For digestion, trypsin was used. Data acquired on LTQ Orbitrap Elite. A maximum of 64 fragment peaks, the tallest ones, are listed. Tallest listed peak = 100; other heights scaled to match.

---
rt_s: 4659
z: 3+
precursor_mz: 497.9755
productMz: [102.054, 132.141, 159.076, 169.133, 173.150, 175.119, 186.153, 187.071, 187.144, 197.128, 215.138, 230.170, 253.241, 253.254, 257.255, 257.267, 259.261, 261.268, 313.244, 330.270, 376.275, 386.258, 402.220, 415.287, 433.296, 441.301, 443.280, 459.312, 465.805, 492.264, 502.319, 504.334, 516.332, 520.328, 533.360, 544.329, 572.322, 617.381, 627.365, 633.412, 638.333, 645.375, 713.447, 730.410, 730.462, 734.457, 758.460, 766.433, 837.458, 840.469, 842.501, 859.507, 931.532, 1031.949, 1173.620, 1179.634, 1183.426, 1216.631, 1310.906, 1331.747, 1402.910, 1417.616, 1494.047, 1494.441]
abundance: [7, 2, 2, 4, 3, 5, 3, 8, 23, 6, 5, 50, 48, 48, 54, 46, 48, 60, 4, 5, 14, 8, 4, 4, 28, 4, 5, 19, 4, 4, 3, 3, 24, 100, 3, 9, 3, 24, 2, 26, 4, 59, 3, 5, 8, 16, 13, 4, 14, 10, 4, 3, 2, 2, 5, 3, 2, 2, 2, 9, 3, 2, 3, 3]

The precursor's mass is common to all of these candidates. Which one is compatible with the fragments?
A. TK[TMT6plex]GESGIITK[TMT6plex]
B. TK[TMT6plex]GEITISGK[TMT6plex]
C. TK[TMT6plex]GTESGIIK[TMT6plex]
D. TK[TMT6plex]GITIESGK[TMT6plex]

TK[TMT6plex]GEITISGK[TMT6plex], choice B. Tally of matched b and y ions: 4 for A, 10 for B, 4 for C and 6 for D.

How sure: 99%
Peak annotations:
376.275 y1+
433.296 y2+
520.328 y3+
633.412 y4+
734.457 y5+
459.312 b2+
516.332 b3+
645.375 b4+
758.460 b5+
859.507 b6+
415.287 y2-H2O+
502.319 y3-H2O+
441.301 b2-H2O+
627.365 b4-H2O+
617.381 a4+
730.462 a5+
544.329 internal K[TMT6plex]GE
102.054 imm(E)
230.170 cleaved tag